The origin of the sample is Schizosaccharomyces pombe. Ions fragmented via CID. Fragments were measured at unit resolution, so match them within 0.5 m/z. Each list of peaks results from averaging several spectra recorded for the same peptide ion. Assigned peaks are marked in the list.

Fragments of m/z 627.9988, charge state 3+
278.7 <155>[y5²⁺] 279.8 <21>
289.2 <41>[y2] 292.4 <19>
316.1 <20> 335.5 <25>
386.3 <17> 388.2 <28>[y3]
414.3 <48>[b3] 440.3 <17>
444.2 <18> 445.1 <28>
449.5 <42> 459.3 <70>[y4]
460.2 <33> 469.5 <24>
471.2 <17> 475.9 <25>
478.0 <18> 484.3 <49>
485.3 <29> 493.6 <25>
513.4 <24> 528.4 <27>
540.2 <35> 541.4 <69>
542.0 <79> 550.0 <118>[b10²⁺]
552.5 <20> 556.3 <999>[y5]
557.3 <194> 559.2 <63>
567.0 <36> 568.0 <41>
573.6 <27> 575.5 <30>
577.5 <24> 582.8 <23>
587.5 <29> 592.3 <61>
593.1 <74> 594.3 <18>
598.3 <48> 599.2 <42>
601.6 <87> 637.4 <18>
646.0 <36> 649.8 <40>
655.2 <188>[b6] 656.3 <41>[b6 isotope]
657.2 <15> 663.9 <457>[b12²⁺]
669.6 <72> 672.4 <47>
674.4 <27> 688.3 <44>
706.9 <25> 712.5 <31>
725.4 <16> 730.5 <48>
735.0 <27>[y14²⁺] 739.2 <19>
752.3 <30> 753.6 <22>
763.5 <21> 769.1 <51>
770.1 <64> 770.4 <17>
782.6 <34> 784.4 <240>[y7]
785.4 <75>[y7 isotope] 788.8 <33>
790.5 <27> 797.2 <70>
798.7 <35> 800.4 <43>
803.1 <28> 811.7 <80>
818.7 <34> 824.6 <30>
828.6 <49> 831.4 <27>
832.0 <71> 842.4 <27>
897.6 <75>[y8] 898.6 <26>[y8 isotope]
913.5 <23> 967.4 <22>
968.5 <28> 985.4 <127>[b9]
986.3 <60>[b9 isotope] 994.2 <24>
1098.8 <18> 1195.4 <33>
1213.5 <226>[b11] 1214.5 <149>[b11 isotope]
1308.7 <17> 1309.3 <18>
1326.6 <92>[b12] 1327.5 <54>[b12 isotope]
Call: QWVAGLNSELDIPAVNR
Match confidence: confident
Chemical formula: C83H132N24O26; Explained intensity: 53%; Order taken from the database: Q1-V3, A4-L6, N7-E9, N16-R17